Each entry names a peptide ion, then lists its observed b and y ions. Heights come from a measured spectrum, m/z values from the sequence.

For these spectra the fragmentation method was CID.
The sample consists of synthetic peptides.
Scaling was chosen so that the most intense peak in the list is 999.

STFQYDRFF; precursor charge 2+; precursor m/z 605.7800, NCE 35
1. 189.087 [30] (b2)
2. 313.155 [170] (y2)
3. 336.155 [20] (b3)
4. 438.206 [40] (y6²⁺)
5. 449.706 [50] (b7²⁺)
6. 464.214 [140] (b4)
7. 469.256 [120] (y3)
8. 511.740 [999] (y7²⁺)
9. 523.241 [170] (b8²⁺)
10. 562.264 [50] (y8²⁺)
11. 584.283 [420] (y4)
12. 627.277 [100] (b5)
13. 742.304 [70] (b6)
14. 747.346 [629] (y5)
15. 875.405 [310] (y6)
16. 898.405 [260] (b7)
17. 1022.473 [170] (y7)
18. 1045.474 [280] (b8)

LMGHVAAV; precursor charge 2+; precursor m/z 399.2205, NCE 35
1. 118.086 [130] (y1)
2. 189.123 [230] (y2)
3. 245.132 [180] (b2)
4. 260.160 [40] (y3)
5. 302.153 [30] (b3)
6. 305.163 [30] (b6²⁺)
7. 340.681 [280] (b7²⁺)
8. 342.679 [230] (y7²⁺)
9. 359.229 [50] (y4)
10. 439.212 [50] (b4)
11. 496.288 [20] (y5)
12. 538.281 [110] (b5)
13. 553.309 [789] (y6)
14. 609.318 [400] (b6)
15. 680.355 [999] (b7)
16. 684.350 [170] (y7)

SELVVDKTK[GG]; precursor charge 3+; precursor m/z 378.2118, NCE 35
1. 131.081 [10] (y1²⁺)
2. 217.082 [929] (b2)
3. 245.653 [30] (y3²⁺)
4. 261.156 [80] (y1)
5. 303.166 [70] (y4²⁺)
6. 330.166 [230] (b3)
7. 352.701 [310] (y5²⁺)
8. 362.203 [110] (y2)
9. 402.235 [380] (y6²⁺)
10. 429.234 [250] (b4)
11. 436.740 [70] (b8²⁺)
12. 458.777 [999] (y7²⁺)
13. 490.298 [80] (y3)
14. 523.298 [30] (y8²⁺)
15. 528.303 [30] (b5)
16. 605.325 [330] (y4)
17. 643.330 [30] (b6)
18. 704.394 [659] (y5)
19. 803.462 [20] (y6)

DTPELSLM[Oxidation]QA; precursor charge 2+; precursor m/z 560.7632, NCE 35
1. 217.082 [113] (b2)
2. 218.114 [320] (y2)
3. 314.135 [38] (b3)
4. 365.149 [584] (y3)
5. 443.177 [377] (b4)
6. 478.233 [999] (y4)
7. 556.261 [38] (b5)
8. 565.265 [38] (y5)
9. 643.293 [849] (b6)
10. 678.349 [547] (y6)
11. 756.377 [207] (b7)
12. 807.392 [132] (y7)
13. 903.413 [264] (b8)
14. 904.444 [830] (y8)
15. 1031.471 [57] (b9)

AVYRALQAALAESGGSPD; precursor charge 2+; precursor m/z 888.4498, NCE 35
1. 318.130 [80] (y3)
2. 432.173 [40] (y5)
3. 472.769 [20] (b9²⁺)
4. 490.277 [40] (b4)
5. 519.205 [300] (y6)
6. 529.311 [20] (b10²⁺)
7. 561.314 [40] (b5)
8. 564.830 [40] (b11²⁺)
9. 629.351 [40] (b12²⁺)
10. 648.247 [280] (y7)
11. 672.867 [20] (b13²⁺)
12. 674.398 [210] (b6)
13. 701.378 [150] (b14²⁺)
14. 719.284 [460] (y8)
15. 721.865 [40] (y15²⁺)
16. 729.889 [100] (b15²⁺)
17. 773.405 [589] (b16²⁺)
18. 802.457 [300] (b7)
19. 803.397 [160] (y16²⁺)
20. 821.931 [220] (b17²⁺)
21. 832.368 [370] (y9)
22. 852.931 [40] (y17²⁺)
23. 873.494 [220] (b8)
24. 903.405 [100] (y10)
25. 944.531 [529] (b9)
26. 974.443 [170] (y11)
27. 1057.615 [999] (b10)
28. 1102.501 [140] (y12)
29. 1128.652 [649] (b11)
30. 1215.585 [40] (y13)
31. 1257.695 [719] (b12)
32. 1286.622 [30] (y14)
33. 1344.727 [180] (b13)
34. 1401.749 [80] (b14)
35. 1458.770 [180] (b15)
36. 1545.802 [679] (b16)

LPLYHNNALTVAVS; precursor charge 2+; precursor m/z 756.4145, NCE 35
1. 276.155 [20] (y3)
2. 375.224 [10] (y4)
3. 462.240 [10] (b8²⁺)
4. 476.271 [20] (y5)
5. 487.292 [20] (b4)
6. 513.272 [30] (y10²⁺)
7. 569.306 [50] (b10²⁺)
8. 589.356 [110] (y6)
9. 618.840 [190] (b11²⁺)
10. 624.350 [20] (b5)
11. 651.346 [20] (y12²⁺)
12. 654.359 [999] (b12²⁺)
13. 703.893 [649] (b13²⁺)
14. 738.393 [60] (b6)
15. 852.436 [10] (b7)
16. 923.473 [70] (b8)
17. 1036.557 [130] (b9)
18. 1137.605 [60] (b10)
19. 1236.674 [130] (b11)
20. 1307.711 [70] (b12)

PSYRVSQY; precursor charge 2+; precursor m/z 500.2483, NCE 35
1. 182.081 [130] (y1)
2. 185.092 [80] (b2)
3. 252.632 [20] (b4²⁺)
4. 302.166 [40] (b5²⁺)
5. 310.140 [80] (y2)
6. 345.682 [70] (b6²⁺)
7. 397.172 [60] (y3)
8. 408.206 [10] (y6²⁺)
9. 409.711 [999] (b7²⁺)
10. 451.722 [60] (y7²⁺)
11. 504.257 [30] (b4)
12. 603.325 [260] (b5)
13. 652.341 [80] (y5)
14. 690.357 [250] (b6)
15. 815.405 [370] (y6)
16. 818.416 [490] (b7)
17. 902.437 [260] (y7)